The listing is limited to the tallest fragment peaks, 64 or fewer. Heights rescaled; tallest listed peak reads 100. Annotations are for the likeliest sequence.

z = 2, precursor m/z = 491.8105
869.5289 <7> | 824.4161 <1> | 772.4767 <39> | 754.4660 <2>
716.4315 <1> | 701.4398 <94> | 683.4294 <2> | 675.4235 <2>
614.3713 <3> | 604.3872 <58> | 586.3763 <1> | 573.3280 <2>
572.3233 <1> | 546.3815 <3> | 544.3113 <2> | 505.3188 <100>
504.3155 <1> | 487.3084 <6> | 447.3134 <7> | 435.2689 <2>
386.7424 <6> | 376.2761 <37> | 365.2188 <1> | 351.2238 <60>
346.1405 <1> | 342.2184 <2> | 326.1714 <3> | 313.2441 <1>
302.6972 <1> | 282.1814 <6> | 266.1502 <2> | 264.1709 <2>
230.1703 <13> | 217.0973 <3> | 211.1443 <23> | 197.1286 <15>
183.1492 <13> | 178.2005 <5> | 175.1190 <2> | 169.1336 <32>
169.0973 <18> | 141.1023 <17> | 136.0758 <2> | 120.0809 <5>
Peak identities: y(2) (505.3188); y(4) (701.4398); y(4)++ (351.2238); y(3) (604.3872); y(5) (772.4767); y(1) (376.2761); internal PV-CO (169.1336); b(2) (211.1443); internal PA (169.0973); internal PA-CO (141.1023); internal PV (197.1286); a(2) (183.1492); tag ion (230.1703); y(6) (869.5289); y(2)-H2O (487.3084); y(5)++ (386.7424); b(3) (282.1814); internal PVE (326.1714); y(4)-H2O++ (342.2184); b(3)-H2O (264.1709); internal PAP (266.1502); y(6)++ (435.2689); y(4)-H2O (683.4294); y(5)-H2O (754.4660); y(3)-H2O (586.3763); internal PAPV (365.2188)
Rank 1: IPAPVEK[TMT6plex], probability 0.99
Chemical formula: C43[13C]4H80N9[15N]O12; Error: +0.3 ppm; Matched intensity: 93%; Protein: Acetyl-CoA carboxylase 2 (Acacb, E9Q4Z2); Organism: Mus musculus; Observed mass: 981.606 Da

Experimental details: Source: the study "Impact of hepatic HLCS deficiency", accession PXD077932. Taxon: Mus musculus. The peptides come from proteins digested with trypsin. Spectra were recorded on Orbitrap Fusion Lumos using HCD fragmentation.